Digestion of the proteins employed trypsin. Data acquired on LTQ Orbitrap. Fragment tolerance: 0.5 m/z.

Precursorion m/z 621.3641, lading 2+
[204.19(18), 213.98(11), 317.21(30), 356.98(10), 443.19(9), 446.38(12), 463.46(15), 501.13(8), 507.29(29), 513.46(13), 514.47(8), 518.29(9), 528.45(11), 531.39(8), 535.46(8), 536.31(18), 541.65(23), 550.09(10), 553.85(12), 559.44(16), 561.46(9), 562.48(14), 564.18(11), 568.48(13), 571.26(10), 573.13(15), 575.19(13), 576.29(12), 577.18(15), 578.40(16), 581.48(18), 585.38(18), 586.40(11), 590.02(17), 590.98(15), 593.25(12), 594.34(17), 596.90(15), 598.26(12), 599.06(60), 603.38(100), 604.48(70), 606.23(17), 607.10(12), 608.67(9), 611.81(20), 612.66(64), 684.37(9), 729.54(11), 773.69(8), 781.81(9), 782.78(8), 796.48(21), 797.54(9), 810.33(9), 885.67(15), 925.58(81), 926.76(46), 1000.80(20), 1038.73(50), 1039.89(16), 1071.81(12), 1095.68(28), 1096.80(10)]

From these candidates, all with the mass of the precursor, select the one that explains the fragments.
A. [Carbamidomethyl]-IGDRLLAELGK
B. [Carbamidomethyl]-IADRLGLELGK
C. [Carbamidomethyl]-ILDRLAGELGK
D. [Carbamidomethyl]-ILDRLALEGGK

Answer: B
A count of matched b and y ions gives 11 for A, 18 for B, 10 for C and 5 for D.

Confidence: strong, 90%
Marked peaks: 204.19 = y2; 317.21 = y3; 446.38 = y4; 513.46 = b4; 559.44 = y5; 612.66 = prec-H2O++; 729.54 = y7; 796.48 = b7; 797.54 = b7 isotope; 885.67 = y8; 925.58 = b8; 926.76 = b8 isotope; 1038.73 = b9; 1039.89 = b9 isotope; 1071.81 = y10; 1095.68 = b10; 1096.80 = b10 isotope